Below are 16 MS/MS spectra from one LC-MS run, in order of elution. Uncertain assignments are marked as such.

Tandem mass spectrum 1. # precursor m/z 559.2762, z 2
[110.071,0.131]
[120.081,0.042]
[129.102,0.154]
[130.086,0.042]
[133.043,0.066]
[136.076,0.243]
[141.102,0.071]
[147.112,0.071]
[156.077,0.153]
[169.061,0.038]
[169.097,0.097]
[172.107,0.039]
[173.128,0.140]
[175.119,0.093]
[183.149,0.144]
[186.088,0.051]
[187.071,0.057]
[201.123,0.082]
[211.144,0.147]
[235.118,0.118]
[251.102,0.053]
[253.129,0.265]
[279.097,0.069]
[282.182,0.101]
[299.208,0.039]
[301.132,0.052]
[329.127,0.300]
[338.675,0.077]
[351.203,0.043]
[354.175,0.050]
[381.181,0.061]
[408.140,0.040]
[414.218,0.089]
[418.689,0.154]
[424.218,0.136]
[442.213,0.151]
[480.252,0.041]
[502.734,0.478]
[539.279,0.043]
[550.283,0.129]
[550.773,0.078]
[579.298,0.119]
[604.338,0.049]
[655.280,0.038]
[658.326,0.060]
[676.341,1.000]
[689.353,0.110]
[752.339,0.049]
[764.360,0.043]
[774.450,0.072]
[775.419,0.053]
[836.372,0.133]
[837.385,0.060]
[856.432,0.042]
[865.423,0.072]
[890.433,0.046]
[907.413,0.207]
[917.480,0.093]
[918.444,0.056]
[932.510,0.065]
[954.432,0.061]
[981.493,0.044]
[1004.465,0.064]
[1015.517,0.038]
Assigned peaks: immonium H 110.071 | immonium C(cam) 133.043 | internal PA-CO 141.102 | y1 156.077 | internal PA 169.097 | a2 183.149 | b2 211.144 | y2-H2O 235.118 | y2 253.129 | b3 282.182 | internal PAC[Carbamidomethyl] 329.127 | y6 2+ 338.675 | y3 354.175 | a4 414.218 | y7 2+ 418.689 | internal PPQT 424.218 | b4 442.213 | y9 2+ 502.734 | y6-H2O 658.326 | y6 676.341 | y7 836.372 | b8 865.423 | y8 907.413 | y9 1004.465
Peptide candidates:
1. LPAC[Carbamidomethyl]PPQTPH - almost certain
Modifications: carbamidomethylation on C4
Formula: C49H76N14O14S
Calculated mass: 1116.5386 Da
Bond coverage: 7 of 9

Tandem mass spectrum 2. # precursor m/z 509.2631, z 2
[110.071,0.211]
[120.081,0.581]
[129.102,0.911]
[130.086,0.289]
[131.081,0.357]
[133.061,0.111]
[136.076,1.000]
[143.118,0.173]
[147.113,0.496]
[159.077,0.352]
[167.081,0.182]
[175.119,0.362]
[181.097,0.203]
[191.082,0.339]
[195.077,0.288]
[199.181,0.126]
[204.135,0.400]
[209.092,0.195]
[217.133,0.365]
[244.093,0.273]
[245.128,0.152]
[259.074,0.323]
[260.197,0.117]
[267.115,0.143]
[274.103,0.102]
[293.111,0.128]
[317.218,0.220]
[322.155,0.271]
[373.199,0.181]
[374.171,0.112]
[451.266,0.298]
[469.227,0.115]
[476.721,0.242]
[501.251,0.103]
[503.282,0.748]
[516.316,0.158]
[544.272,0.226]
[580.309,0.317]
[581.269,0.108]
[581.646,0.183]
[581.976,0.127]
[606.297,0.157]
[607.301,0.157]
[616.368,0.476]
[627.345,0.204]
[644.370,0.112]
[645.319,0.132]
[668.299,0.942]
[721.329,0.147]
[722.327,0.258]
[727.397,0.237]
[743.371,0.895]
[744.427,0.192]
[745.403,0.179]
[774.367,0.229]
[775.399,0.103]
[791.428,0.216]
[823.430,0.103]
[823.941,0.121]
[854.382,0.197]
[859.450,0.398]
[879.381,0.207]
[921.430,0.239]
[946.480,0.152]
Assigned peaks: y1-H2O 129.102 | y1-NH3 130.086 | a2 131.081 | y1 147.113 | b2 159.077 | y2 204.135 | b3 274.103 | y3 317.218 | y5 503.282 | y6 616.368 | y7-NH3 727.397 | y7 744.427 | b9-NH3 854.382 | y8 859.450 | y9 946.480
Peptide candidates:
1. ASDQLGELGK - almost certain
Modifications: none
Formula: C42H72N12O17
Calculated mass: 1016.5138 Da
Bond coverage: 8 of 9

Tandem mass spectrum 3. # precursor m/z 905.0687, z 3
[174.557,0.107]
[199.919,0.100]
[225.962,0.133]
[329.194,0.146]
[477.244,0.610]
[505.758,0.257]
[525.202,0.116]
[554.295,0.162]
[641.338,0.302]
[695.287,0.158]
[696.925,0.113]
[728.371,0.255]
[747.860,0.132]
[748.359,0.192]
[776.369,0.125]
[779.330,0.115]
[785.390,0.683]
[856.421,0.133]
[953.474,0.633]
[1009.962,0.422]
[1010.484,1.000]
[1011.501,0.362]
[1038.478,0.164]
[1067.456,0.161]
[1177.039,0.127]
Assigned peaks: y3 329.194 | y11 2+ 477.244 | y12 2+ 505.758 | y6 554.295 | y7 641.338 | b7 695.287 | y8 728.371 | y17 2+ 747.860 | y17 2+ 13C 748.359 | y18 2+ 776.369 | y9 785.390 | y10 856.421 | y11 953.474 | y23 2+ 1009.962 | y12 1010.484 | y24 2+ 1038.478
Peptide candidates:
1. GFTGM[Oxidation]QGP[Oxidation]P[Oxidation]GPSGPSGDQGPAGSSGPAGPR - less likely
2. GFTGM[Oxidation]QGPP[Oxidation]GP[Oxidation]SGPSGDQGPAGSSGPAGPR - less likely

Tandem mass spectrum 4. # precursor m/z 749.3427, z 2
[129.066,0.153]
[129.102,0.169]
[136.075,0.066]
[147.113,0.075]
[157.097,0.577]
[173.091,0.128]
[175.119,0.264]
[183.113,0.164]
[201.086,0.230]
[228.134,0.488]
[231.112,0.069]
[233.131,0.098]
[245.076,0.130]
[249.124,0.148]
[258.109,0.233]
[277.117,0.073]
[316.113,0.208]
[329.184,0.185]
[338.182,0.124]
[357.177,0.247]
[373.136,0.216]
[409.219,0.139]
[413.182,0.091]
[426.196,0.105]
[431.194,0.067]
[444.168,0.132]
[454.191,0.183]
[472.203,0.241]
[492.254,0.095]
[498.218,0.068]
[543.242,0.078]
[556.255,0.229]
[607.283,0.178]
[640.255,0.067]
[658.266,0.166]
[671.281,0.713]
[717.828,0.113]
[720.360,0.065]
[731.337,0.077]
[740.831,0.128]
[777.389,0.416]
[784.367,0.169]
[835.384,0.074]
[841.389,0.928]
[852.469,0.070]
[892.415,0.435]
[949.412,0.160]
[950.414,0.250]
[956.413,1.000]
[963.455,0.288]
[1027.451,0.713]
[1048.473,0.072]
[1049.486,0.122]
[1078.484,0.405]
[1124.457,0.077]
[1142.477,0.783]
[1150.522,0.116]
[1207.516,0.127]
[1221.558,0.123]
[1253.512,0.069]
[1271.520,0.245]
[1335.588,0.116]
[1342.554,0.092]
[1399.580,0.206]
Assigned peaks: y1-H2O 129.102 | y1 147.113 | a2 249.124 | b2 277.117 | b4-H2O 431.194 | y8 949.412 | y8 13C 950.414 | y9 1048.473
Peptide candidates:
1. EFATVDTEEDVNK as its M+1 isotope - about even

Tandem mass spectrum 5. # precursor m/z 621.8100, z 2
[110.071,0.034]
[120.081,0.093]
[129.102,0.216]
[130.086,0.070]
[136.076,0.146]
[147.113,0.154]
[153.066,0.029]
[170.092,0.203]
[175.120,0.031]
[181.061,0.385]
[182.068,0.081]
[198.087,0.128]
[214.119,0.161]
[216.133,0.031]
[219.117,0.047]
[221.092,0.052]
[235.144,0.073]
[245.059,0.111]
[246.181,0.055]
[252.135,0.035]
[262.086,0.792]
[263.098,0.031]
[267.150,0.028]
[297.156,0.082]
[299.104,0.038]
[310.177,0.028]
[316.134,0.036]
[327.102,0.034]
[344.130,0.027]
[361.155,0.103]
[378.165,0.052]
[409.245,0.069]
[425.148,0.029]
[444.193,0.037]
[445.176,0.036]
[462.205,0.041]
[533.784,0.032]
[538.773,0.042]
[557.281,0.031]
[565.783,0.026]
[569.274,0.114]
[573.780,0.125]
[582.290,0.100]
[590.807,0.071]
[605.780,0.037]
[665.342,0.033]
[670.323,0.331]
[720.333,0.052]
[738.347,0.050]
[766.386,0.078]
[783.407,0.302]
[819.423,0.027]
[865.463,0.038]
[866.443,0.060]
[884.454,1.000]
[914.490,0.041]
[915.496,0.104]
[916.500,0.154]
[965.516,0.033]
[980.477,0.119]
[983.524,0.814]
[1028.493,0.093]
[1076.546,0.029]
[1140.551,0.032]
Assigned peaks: immonium F 120.081 | immonium Y 136.076 | y1 175.120 | a2 235.144 | y5-H2O 2+ 267.150 | b3 378.165 | y6 665.342 | y7 766.386 | y8 865.463 | y9 980.477
Peptide candidates:
1. VYDVTNAASFR - about even

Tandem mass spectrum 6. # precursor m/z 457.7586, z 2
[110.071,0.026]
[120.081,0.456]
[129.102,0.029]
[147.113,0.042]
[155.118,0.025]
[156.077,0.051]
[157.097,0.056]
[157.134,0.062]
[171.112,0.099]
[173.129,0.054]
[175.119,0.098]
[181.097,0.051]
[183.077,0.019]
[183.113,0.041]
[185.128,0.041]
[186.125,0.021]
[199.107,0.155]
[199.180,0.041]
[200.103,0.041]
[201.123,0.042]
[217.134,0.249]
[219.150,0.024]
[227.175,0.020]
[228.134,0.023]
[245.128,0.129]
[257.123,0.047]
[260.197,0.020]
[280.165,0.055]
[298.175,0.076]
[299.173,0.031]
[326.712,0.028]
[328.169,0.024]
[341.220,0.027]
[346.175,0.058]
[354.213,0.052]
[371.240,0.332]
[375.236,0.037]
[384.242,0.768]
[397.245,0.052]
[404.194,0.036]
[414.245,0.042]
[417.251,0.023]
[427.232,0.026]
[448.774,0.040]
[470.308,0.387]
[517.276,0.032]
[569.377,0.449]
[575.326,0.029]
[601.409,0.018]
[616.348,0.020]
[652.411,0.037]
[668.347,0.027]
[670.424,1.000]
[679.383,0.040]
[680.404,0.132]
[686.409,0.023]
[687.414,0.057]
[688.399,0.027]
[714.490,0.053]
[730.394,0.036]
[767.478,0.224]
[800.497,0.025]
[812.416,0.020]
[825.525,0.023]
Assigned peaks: immonium H 110.071 | immonium F 120.081 | y1 156.077 | a2 157.134 | b2 185.128 | y2 257.123 | b3 299.173 | y3 404.194 | y4 517.276 | y5 616.348 | y6 730.394
Peptide candidates:
1. LANVLFTH - more likely than not

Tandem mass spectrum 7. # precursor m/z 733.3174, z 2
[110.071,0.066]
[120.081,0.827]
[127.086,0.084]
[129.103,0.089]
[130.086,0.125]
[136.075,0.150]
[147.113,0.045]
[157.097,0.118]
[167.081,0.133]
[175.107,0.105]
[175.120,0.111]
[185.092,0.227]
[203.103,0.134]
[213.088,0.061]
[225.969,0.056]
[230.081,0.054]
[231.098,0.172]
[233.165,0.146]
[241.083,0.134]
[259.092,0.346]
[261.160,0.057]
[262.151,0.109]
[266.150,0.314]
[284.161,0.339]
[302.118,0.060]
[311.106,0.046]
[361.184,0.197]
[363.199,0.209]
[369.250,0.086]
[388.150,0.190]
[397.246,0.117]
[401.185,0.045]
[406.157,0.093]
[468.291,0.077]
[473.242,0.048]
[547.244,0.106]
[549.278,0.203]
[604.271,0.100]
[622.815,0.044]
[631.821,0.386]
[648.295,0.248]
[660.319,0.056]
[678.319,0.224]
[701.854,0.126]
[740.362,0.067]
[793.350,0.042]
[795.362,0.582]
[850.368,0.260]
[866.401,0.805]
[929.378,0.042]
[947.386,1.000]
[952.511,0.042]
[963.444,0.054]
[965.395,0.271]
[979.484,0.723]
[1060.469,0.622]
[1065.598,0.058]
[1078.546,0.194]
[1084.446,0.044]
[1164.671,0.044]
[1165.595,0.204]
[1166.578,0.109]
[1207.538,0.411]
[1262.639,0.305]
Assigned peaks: immonium F 120.081 | y1 175.120 | a2 231.098 | internal FL-CO 233.165 | b2-H2O 241.083 | b2 259.092 | internal FL 261.160 | y2 262.151 | y3 363.199 | b3-H2O 388.150 | b3 406.157 | y4 549.278 | y10 2+ 604.271 | y5 678.319 | y6 793.350 | y7 850.368 | y8-H2O 929.378 | y8 947.386 | y9 1060.469 | y10 1207.538
Peptide candidates:
1. EEFLD[Dehydrated]GDEWTSR - highly likely
Modifications: dehydration on D5
Formula: C64H88N16O24
Calculated mass: 1464.6157 Da
Bond coverage: 10 of 11

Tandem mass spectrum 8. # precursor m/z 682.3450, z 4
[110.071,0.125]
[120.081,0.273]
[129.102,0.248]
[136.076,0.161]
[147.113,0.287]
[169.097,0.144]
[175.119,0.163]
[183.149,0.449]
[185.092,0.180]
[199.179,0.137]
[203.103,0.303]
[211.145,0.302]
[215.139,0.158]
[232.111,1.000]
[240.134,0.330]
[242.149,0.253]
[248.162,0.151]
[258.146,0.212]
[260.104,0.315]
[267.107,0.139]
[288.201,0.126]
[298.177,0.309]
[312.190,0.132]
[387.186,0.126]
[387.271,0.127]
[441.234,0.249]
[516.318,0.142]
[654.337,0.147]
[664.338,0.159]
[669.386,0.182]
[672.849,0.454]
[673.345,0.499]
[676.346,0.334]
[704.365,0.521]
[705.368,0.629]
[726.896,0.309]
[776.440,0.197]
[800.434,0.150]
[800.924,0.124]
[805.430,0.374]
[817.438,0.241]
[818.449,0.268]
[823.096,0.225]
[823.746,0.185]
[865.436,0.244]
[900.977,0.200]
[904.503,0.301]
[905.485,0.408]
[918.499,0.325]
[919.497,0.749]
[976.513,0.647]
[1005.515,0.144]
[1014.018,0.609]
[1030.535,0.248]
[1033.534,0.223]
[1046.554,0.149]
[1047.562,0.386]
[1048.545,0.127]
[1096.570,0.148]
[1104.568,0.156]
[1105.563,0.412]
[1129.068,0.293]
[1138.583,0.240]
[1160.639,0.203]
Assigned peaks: immonium H 110.071 | immonium F 120.081 | y1 175.119 | a2 232.111 | b2 260.104 | internal PLTE 441.234 | y11 2+ 669.386 | y17 3+ 676.346 | y12 2+ 726.896 | y13 2+ 800.434 | y21 3+ 823.096 | y15 2+ 900.977 | y17-NH3 2+ 1005.515 | y17 2+ 1014.018 | y19 2+ 1129.068
Peptide candidates:
1. C[Carbamidomethyl]VPLTEPESNFN[Deamidated]ALHNHLLQHVR - about even

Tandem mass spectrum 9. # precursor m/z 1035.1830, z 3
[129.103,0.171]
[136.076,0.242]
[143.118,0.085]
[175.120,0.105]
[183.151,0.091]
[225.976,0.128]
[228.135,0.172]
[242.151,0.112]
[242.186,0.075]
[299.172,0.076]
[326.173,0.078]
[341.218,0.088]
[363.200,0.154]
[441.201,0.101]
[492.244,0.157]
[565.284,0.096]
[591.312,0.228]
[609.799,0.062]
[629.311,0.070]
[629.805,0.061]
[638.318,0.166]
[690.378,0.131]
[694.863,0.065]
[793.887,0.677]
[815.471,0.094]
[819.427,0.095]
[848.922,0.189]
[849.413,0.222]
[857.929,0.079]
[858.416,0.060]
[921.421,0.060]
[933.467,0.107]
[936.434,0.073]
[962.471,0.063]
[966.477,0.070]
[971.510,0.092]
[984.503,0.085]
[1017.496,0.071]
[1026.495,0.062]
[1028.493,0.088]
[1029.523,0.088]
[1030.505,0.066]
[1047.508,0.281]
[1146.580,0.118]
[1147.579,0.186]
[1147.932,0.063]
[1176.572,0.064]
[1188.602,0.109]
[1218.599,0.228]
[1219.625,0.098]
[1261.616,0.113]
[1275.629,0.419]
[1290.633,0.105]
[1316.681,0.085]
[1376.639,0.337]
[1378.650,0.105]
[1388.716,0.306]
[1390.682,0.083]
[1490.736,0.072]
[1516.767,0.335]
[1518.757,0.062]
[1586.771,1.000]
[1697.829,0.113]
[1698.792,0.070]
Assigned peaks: immonium Y 136.076 | y1 175.120 | b2 228.135 | internal QL 242.151 | internal LK 242.186 | internal GIQ 299.172 | internal PID 326.173 | b3 341.218 | y3 363.200 | internal PIDD 441.201 | y4 492.244 | b10-H2O 2+ 565.284 | y5 591.312 | b11 2+ 609.799 | b12-H2O 2+ 629.311 | b12-NH3 2+ 629.805 | b12 2+ 638.318 | y6 690.378 | b13 2+ 694.863 | y14 2+ 793.887 | y7 819.427 | y15-H2O 2+ 848.922 | y15-NH3 2+ 849.413 | y15 2+ 857.929 | y8 933.467 | b9-H2O 966.477 | b9 984.503 | y9 1047.508 | y10 1146.580 | b10 1147.579 | b11 1218.599 | y11 1261.616 | b12 1275.629 | y12 1376.639 | b13 1388.716 | b14 1516.767 | y14 1586.771 | y15-NH3 1697.829
Peptide candidates:
1. VQLKPDESSYAGIQPIDDVNNEVVESTR as its M+1 isotope - almost certain
Modifications: none
Formula: C132H212N36O50
Calculated mass: 3101.5153 Da
Bond coverage: 19 of 27

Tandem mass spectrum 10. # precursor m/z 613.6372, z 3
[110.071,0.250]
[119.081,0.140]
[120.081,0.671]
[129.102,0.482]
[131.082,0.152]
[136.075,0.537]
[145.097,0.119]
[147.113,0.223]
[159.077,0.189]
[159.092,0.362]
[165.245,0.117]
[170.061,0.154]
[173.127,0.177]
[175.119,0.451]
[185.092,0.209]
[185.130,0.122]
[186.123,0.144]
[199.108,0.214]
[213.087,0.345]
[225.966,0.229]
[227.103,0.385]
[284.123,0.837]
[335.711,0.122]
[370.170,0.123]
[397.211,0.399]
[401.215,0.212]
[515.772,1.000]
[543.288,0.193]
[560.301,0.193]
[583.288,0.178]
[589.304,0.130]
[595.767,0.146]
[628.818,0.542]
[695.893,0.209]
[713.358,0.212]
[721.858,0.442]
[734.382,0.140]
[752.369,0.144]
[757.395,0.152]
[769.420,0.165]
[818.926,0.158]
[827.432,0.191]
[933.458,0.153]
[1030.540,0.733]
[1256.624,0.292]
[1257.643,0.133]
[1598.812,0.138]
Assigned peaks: immonium F 120.081 | immonium W 159.092 | y1 175.119 | a2 185.092 | internal AL 185.130 | internal PE-CO 199.108 | b2 213.087 | internal PE 227.103 | b3 284.123 | b4 397.211 | y3 401.215 | y8 2+ 515.772 | b5 583.288 | y10 2+ 628.818 | y11 2+ 721.858 | y8 1030.540 | y10 1256.624
Peptide candidates:
1. DPALWPEPEAFK[Carbamidomethyl]PER - about even
2. DPALWPEPE[Carbamidomethyl]AFKPER - less likely

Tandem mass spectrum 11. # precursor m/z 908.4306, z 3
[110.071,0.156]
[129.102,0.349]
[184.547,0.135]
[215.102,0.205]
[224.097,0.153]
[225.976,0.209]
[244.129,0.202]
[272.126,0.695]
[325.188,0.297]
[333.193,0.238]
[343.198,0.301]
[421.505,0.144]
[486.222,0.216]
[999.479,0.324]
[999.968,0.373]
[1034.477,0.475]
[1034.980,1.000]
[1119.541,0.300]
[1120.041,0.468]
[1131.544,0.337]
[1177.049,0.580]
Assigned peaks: immonium H 110.071 | y1-H2O 129.102 | b2 215.102 | a3 244.129 | b3 272.126 | y2 333.193 | y9 1034.477 | y19 2+ 1034.980 | y21 2+ 1120.041 | y10 1131.544 | y22 2+ 1177.049
Peptide candidates:
1. VDGVNGLADDLIESGHPEN[Deamidated]ASVAEWK - about even
2. VDGVN[Deamidated]GLADDLIESGHPENASVAEWK - less likely

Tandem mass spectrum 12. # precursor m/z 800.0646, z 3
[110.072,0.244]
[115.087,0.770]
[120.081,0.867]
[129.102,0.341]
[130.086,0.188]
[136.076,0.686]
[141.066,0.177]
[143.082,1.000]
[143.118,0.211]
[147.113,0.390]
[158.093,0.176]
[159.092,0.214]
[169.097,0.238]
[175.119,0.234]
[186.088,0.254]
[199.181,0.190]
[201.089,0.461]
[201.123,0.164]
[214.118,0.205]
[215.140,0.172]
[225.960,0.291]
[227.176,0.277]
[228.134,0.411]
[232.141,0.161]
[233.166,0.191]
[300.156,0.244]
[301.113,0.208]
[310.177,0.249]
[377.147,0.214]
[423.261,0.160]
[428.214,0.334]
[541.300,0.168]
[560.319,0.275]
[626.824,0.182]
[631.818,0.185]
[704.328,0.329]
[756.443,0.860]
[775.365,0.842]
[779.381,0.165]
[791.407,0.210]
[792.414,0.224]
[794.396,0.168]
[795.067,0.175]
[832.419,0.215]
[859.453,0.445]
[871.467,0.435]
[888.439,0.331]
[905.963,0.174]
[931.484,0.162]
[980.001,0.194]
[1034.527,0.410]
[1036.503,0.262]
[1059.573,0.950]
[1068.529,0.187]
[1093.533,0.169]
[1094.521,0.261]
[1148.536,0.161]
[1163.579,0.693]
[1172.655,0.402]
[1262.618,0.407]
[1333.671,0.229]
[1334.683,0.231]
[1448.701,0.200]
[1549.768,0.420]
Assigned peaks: immonium H 110.072 | a2 115.087 | immonium F 120.081 | y1-H2O 129.102 | y1-NH3 130.086 | immonium Y 136.076 | b2 143.082 | y1 147.113 | b3 214.118 | internal GIE 300.156 | internal AND 301.113 | y2 310.177 | internal NDF 377.147 | y3 423.261 | y4 560.319 | y6 756.443 | p-NH3 3+ 794.396 | y7 871.467 | y8 1034.527 | b19-NH3 2+ 1036.503 | y9 1163.579 | y11 1333.671 | y11 13C 1334.683
Peptide candidates:
1. AAANDFFITNGIEYDPVHLYK - almost certain
Modifications: none
Formula: C112H160N26O33
Calculated mass: 2397.1641 Da
Bond coverage: 11 of 20

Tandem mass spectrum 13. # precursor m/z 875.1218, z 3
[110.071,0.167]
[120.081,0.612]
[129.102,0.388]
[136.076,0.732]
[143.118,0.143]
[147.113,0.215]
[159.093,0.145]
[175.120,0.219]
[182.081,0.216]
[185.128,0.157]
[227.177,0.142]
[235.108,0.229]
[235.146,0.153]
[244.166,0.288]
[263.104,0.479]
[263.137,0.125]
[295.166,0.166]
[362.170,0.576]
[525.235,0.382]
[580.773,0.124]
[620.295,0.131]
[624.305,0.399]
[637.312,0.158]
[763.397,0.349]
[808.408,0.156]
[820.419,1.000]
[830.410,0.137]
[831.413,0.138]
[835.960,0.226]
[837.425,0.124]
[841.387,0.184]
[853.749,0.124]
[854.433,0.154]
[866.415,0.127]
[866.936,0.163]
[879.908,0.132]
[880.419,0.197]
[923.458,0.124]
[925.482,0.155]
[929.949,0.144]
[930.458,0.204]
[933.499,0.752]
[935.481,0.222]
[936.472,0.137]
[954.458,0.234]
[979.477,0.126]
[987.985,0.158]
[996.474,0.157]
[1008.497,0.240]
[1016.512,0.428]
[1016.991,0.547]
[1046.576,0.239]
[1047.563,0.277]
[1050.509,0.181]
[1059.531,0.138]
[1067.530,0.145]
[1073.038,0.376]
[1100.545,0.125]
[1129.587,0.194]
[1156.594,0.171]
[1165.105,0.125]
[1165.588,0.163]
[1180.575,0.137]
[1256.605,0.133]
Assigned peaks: immonium H 110.071 | immonium Y 136.076 | y1 182.081 | y2 295.166 | b10 2+ 580.773 | b11 2+ 637.312 | b7 831.413 | b16-H2O 2+ 879.908 | b16-NH3 2+ 880.419 | b17-NH3 2+ 929.949 | b17-NH3 2+ 13C 930.458 | b18-NH3 2+ 979.477 | b18 2+ 987.985 | b19 2+ 1016.512 | b20 2+ 1073.038 | b21 2+ 1129.587 | b22-NH3 2+ 1156.594 | b22 2+ 1165.105 | b11-NH3 1256.605
Peptide candidates:
1. THLHNDLQNSLSNSQSVVGLLALY - highly likely
Modifications: none
Formula: C114H183N33O38
Calculated mass: 2622.3402 Da
Bond coverage: 9 of 23

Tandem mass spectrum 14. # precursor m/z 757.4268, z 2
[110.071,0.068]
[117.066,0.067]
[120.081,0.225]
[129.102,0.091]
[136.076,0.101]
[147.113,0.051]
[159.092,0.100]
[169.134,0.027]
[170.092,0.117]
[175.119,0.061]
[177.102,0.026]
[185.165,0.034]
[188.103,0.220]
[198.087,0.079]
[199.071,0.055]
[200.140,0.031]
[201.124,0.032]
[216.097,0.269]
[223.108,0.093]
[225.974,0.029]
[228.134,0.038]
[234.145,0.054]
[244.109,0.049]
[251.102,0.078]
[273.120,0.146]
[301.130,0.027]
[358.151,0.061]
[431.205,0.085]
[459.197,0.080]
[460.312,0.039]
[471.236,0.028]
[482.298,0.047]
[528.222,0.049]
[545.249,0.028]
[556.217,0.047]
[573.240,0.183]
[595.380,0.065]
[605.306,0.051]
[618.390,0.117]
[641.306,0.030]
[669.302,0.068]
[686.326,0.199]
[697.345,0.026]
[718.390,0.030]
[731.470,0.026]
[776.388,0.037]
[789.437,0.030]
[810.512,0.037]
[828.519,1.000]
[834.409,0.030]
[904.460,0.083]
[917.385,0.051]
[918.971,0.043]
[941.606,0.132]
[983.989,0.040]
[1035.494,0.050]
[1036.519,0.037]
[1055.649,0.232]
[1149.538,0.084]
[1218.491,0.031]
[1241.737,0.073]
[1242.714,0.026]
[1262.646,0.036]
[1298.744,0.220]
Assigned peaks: a1 117.066 | y1-H2O 129.102 | y1 147.113 | immonium W 159.092 | a2 188.103 | b2-H2O 198.087 | internal NI-CO 200.140 | internal LS 201.124 | b2 216.097 | internal NI 228.134 | y2 234.145 | internal GW 244.109 | b3 273.120 | internal WN 301.130 | internal GWN 358.151 | a4 431.205 | b4 459.197 | y4 460.312 | internal GWNI 471.236 | internal PIGTL 482.298 | a5 545.249 | b5-NH3 556.217 | b5 573.240 | internal PIGTLL 595.380 | y6 618.390 | b6-NH3 669.302 | b6 686.326 | y7 731.470 | y8-H2O 810.512 | y8 828.519 | y9 941.606 | b10-H2O 1036.519 | y10 1055.649 | y11 1241.737 | y12 1298.744
Peptide candidates:
1. [Carbamidomethyl]-SAGWNIPIGTLLSK - more likely than not

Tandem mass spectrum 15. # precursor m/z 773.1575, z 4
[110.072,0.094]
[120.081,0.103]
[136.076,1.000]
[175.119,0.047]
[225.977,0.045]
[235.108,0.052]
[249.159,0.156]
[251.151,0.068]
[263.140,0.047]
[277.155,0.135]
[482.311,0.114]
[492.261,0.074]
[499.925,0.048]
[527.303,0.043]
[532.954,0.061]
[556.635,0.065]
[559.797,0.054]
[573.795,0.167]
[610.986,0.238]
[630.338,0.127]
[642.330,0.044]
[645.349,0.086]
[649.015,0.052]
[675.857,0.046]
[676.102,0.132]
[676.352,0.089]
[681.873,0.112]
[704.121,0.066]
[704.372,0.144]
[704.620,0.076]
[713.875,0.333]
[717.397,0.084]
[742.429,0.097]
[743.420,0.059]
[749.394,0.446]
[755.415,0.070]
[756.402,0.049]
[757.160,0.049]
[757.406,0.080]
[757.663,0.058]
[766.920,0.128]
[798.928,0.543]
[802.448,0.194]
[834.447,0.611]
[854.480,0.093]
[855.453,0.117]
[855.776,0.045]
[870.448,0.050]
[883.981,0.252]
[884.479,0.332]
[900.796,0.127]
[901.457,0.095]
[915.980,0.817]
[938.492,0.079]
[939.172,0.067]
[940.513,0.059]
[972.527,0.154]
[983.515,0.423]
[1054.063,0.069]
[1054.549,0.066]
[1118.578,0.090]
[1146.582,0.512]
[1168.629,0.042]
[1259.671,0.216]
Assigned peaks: immonium H 110.072 | immonium F 120.081 | immonium Y 136.076 | y1 175.119 | internal YA 235.108 | a2 249.159 | internal LH 251.151 | b2 277.155 | y4 482.311 | b8 2+ 492.261 | y12 3+ 499.925 | b4 527.303 | y13 3+ 532.954 | y14 3+ 556.635 | b9 2+ 573.795 | y15 3+ 610.986 | b10 2+ 630.338 | b5 642.330 | y10 2+ 645.349 | y11-CH4SO 2+ 681.873 | y23 4+ 704.121 | y23 4+ 13C 704.372 | y23 4+ 13C2 704.620 | y11 2+ 713.875 | y12-CH4SO 2+ 717.397 | y6 742.429 | y12 2+ 749.394 | b6 755.415 | p-CH4SO 4+ 757.160 | p-CH4SO 4+ 13C 757.406 | p-CH4SO 4+ 13C2 757.663 | y13 2+ 798.928 | y14-CH4SO 2+ 802.448 | y14 2+ 834.447 | b7 854.480 | y15-CH4SO 2+ 883.981 | y15-CH4SO 2+ 13C 884.479 | y22 3+ 900.796 | y15 2+ 915.980 | y23 3+ 938.492 | y16 2+ 972.527 | b8 983.515 | y17 2+ 1054.063 | y18 2+ 1118.578 | b9 1146.582 | b10 1259.671
Peptide candidates:
1. YLLHDLVEYIYAVAHRPFM[Oxidation]PYPLPR - highly likely
Modifications: oxidation on M19
Formula: C149H217N35O35S
Calculated mass: 3088.5997 Da
Bond coverage: 17 of 24

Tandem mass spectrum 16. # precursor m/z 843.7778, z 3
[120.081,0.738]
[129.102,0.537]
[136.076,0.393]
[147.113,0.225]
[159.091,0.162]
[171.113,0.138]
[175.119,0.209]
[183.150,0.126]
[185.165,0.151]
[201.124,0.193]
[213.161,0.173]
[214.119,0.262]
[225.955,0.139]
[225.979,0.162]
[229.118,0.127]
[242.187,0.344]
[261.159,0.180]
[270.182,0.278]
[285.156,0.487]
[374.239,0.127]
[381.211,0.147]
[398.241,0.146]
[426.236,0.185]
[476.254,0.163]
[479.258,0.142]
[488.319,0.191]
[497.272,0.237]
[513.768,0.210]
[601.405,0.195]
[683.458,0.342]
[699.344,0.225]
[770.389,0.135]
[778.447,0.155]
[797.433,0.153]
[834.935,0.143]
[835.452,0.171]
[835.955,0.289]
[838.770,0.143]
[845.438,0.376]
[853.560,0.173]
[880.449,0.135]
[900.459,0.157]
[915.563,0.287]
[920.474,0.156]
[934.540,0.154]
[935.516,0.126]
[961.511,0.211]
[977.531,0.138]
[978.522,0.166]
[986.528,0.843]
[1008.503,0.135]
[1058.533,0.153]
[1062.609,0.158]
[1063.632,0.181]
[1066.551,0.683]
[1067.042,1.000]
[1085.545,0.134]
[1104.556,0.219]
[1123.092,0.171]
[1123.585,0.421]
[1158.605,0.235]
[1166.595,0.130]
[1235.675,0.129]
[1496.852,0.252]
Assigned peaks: immonium F 120.081 | y1 175.119 | b2 214.119 | b3 285.156 | b4-NH3 381.211 | b4 398.241 | internal FVQT 476.254 | y4 488.319 | y5 601.405 | y8 915.563 | y17-H2O 2+ 977.531 | y17 2+ 986.528 | y18 2+ 1066.551 | y19 2+ 1123.092 | y19 2+ 13C 1123.585 | y20 2+ 1158.605
Peptide candidates:
1. VNALC[Carbamidomethyl]PSFVQTDLFTNVLSILR with a sodium ion in place of a proton (+21.982 Da); the site is not settled - about even

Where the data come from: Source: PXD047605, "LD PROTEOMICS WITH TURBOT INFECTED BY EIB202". Origin (species): Scophthalmus maximus. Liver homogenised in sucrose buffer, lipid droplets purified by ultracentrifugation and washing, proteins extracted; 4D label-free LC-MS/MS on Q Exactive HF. Sample conditions: material: liver lipid droplets; time: 48 hours post-injection; treatment: PBS injection (control). The protease here was trypsin. Acquired on Q Exactive HF with HCD.